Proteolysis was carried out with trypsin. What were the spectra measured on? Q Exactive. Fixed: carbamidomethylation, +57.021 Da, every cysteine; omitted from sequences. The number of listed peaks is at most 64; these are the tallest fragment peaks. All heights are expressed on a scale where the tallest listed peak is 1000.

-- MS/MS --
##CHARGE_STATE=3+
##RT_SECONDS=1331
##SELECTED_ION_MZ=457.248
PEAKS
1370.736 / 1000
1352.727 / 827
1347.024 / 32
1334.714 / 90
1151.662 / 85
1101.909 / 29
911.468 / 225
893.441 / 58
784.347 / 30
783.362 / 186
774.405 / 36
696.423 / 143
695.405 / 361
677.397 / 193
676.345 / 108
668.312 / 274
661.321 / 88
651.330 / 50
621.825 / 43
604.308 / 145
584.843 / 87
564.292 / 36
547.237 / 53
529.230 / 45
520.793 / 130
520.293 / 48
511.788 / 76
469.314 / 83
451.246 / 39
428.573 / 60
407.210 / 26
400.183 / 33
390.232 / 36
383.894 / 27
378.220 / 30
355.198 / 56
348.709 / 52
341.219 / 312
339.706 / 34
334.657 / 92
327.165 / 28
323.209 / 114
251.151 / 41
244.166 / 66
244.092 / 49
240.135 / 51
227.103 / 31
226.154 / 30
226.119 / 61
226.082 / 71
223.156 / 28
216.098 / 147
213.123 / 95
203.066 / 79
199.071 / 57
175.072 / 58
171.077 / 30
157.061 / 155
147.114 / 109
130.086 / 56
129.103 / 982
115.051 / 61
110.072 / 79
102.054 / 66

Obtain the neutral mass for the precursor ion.
Multiplying (m/z − 1.00728) by 3 gives a neutral mass of 1368.722 Da.

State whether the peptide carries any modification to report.
The answer is no.

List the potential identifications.
SDKSEKPEKPPK
Probability: 0.99
Alternative assignments: nothing close

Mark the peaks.
- 147.114: y1
- 244.166: y2
- 341.219: y3
- 469.314: y4
- 695.405: y6
- 520.293: y9²⁺
- 203.066: b2
- 547.237: b5
- 129.103: y1-H2O
- 130.086: y1-NH3
- 226.154: y2-H2O
- 323.209: y3-H2O
- 677.397: y6-H2O
- 400.183: b4-H2O
- 529.230: b5-H2O
- 175.072: a2
- 451.246: precursor-H2O³⁺
- 355.198: internal-EKP
- 102.054: imm. E

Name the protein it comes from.
FI21268p1 (anon-WO0140519.53, Q8IRH9), residues 13 to 24; the same sequence is also encoded elsewhere (other genes: 1).